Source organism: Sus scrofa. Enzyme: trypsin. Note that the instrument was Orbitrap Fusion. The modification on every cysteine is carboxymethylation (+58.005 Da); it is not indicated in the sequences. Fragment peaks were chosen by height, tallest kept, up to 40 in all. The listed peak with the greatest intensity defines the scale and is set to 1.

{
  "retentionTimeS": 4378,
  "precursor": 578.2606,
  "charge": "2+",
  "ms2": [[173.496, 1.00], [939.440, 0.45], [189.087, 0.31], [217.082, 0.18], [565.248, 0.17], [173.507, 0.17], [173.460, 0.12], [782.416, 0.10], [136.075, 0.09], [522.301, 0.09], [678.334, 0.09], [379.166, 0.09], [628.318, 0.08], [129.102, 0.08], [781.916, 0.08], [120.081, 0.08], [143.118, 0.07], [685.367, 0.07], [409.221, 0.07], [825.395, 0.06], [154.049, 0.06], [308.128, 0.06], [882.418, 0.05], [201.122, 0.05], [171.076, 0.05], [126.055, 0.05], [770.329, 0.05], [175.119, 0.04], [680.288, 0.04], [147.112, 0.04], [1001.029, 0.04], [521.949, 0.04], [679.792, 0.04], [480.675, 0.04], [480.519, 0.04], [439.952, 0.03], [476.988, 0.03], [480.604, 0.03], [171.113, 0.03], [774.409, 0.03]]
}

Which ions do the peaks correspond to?
147.11,y1
308.13,y2
379.17,y3
565.25,y4
678.33,y5
825.40,y6
882.42,y7
939.44,y8
217.08,b2
129.10,y1-H2O
189.09,a2
120.08,imm. F

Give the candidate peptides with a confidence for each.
{"SEGGFIWACK": 0.99}

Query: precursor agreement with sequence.
Theoretical m/z 578.2606; mass error 0.0 ppm.